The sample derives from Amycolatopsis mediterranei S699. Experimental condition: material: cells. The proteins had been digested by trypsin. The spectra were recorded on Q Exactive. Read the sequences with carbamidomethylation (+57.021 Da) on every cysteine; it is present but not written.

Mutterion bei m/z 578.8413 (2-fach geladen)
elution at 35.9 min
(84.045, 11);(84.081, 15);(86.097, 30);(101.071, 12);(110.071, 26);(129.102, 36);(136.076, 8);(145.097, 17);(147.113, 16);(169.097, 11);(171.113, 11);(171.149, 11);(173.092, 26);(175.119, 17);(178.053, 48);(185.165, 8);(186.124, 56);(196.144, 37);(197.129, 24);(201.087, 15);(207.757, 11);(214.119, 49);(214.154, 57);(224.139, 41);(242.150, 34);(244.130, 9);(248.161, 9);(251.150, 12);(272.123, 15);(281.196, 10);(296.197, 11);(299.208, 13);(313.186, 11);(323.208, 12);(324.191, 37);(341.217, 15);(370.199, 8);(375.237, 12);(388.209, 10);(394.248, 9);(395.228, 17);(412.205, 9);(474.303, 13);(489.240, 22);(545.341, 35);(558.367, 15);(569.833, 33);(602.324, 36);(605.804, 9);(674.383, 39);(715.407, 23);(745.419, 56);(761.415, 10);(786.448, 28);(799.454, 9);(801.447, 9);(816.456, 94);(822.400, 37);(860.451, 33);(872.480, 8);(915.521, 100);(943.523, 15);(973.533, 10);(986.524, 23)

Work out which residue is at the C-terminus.
Arginine [R].

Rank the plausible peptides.
- QLVAAEAVVTR - 90%

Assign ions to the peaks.
84.045	imm(E-H2O)
86.097	imm(L/I)
101.071	a1
171.113	int(VA)
173.092	int(AE-CO)
175.119	y1
201.087	int(AE)
214.154	a2
224.139	b2-H2O
242.150	b2
272.123	int(AAE)
323.208	b3-H2O
324.191	b3-NH3
341.217	b3
375.237	y3
394.248	b4-H2O
395.228	b4-NH3
474.303	y4
545.341	y5
569.833	precursor-H2O(2+)
674.383	y6
745.419	y7
816.456	y8
915.521	y9
Another precursor seems to contribute: GGVVVIHHLPGYDAATK [z=3] - y1 147.113, b3 214.119, y2 248.161, b4 313.186, b8 799.454, y8 822.400